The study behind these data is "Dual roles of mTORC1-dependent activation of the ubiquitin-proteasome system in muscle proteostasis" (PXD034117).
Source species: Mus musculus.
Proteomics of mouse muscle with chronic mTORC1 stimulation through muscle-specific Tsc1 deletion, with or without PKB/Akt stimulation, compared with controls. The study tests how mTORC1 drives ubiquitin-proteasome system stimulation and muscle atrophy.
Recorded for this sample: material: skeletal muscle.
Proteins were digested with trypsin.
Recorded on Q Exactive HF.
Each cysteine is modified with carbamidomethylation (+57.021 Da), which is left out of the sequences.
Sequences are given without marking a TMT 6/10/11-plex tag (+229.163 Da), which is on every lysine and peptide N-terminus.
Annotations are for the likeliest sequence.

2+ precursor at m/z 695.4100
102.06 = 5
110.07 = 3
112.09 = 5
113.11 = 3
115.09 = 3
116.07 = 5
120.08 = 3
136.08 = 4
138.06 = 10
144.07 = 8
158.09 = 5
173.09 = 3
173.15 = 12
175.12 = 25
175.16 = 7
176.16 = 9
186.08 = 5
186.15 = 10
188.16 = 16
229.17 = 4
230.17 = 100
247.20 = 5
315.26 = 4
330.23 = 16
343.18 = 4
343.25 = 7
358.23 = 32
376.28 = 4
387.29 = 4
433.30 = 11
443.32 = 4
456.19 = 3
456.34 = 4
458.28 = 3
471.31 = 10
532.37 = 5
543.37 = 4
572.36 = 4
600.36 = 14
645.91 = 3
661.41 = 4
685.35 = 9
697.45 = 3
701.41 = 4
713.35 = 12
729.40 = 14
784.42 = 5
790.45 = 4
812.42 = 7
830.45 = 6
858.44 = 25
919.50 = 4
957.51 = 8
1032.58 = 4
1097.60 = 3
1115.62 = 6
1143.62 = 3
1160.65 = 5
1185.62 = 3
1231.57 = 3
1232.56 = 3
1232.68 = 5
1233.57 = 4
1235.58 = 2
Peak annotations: [(175.12, "y1"), (661.41, "y3"), (790.45, "y4"), (919.50, "y5"), (1032.58, "y6"), (358.23, "b1"), (471.31, "b2"), (600.36, "b3"), (729.40, "b4"), (858.44, "b5"), (158.09, "y1-NH3"), (330.23, "a1"), (443.32, "a2"), (572.36, "a3"), (701.41, "a4"), (830.45, "a5"), (102.06, "imm E"), (112.09, "imm R-NH3"), (230.17, "intact tag")]
Match: QLEEEKR
Estimated confidence: 99%
Formula: C54[13C]8H106N14[15N]2O19
Mass error: +1.8 ppm
Share of listed intensity explained: 54%
Bonds covered: 6 of 6
Neutral mass: 1388.805 Da
Order taken from the database: none